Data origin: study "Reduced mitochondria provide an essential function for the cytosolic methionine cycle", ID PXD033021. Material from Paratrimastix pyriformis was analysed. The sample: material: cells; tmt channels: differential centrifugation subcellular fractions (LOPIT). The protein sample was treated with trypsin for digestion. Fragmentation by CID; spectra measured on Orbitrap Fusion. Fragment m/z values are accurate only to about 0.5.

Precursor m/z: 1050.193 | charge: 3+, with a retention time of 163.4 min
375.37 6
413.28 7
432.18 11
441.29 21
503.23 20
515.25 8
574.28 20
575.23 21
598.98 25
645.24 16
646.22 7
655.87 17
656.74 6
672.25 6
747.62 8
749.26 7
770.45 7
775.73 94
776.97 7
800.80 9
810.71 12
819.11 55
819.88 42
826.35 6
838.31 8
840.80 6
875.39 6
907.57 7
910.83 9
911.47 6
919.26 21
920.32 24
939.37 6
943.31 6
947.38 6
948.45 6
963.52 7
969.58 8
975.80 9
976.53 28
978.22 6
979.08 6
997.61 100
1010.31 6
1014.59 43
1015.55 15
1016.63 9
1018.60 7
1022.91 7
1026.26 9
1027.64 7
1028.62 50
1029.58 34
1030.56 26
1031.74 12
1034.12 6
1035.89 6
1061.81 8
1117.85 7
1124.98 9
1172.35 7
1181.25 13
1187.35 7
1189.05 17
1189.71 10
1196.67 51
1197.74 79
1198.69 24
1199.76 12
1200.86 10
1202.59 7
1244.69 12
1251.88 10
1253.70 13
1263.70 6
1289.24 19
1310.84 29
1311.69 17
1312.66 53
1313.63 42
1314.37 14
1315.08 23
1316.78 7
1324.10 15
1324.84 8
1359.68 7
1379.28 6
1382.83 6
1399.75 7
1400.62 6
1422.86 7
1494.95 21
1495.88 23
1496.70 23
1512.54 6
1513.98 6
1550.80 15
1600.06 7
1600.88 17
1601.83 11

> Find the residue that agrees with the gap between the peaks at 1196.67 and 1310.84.
The residue matching the gap of 114.17 is asparagine (N), residue mass 114.04.

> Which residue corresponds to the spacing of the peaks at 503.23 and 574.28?
The peaks are 71.05 apart, matching alanine (A) with residue mass 71.04.

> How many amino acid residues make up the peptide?
Peptide length = 30 residues.

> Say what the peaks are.
375.37 y3+; 575.23 y5+; 1028.62 y9+; 1196.67 y11+; 598.98 y11++; 1310.84 y12+; 655.87 y12++; 775.73 y15++; 819.11 y16++; 919.26 y18++; 975.80 y19++; 1124.98 y22++; 1189.05 y23++; 1324.10 y26++; 432.18 b3+; 503.23 b4+; 574.28 b5+; 645.24 b6+; 1014.59 b9+; 1312.66 b12+; 1399.75 b13+; 920.32 b18++; 1314.37 b26-H2O++; 646.22 b6+ isotope; 1015.55 b9+ isotope; 1029.58 y9+ isotope; 1311.69 y12+ isotope; 1313.63 b12+ isotope; 1400.62 b13+ isotope

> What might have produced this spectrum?
#1 [Acetyl]-MEEAAAQQLGQLSISPAANPAPENLAESLR	confident, 99%